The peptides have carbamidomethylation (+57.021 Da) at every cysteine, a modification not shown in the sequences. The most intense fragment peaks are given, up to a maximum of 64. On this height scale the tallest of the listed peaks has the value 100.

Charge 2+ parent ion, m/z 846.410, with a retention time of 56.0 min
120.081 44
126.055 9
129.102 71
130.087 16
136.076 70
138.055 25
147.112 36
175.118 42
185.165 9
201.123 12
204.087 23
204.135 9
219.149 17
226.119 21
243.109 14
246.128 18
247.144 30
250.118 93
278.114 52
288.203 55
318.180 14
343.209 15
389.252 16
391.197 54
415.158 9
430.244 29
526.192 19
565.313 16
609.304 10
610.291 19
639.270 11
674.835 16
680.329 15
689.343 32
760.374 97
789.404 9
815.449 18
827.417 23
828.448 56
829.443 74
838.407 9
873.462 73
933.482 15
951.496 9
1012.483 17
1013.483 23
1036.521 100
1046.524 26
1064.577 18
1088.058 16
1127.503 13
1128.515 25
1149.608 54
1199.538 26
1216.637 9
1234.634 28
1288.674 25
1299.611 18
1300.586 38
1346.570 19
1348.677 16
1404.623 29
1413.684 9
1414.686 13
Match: ANDNQLYIACVSPAR - 99%
Modified residues: only the fixed ones; Calculated mass: 1690.8097 Da; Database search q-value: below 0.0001; Residues the ladder does not order: A1-N4, C10-V11, P13-A14
Matched peaks: Imm-Y at 136.08, y1 at 175.12, y3 at 343.21, b4 at 415.16, y4 at 430.24, b5-NH3 at 526.19, b6-NH3 at 639.27, y6 at 689.34, y7 at 760.37, y8 at 873.46, y9 at 1036.52, y10 at 1149.61

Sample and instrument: The sample is from Nasonia vitripennis. Proteolysis: trypsin. The instrument in this experiment was Q Exactive HF.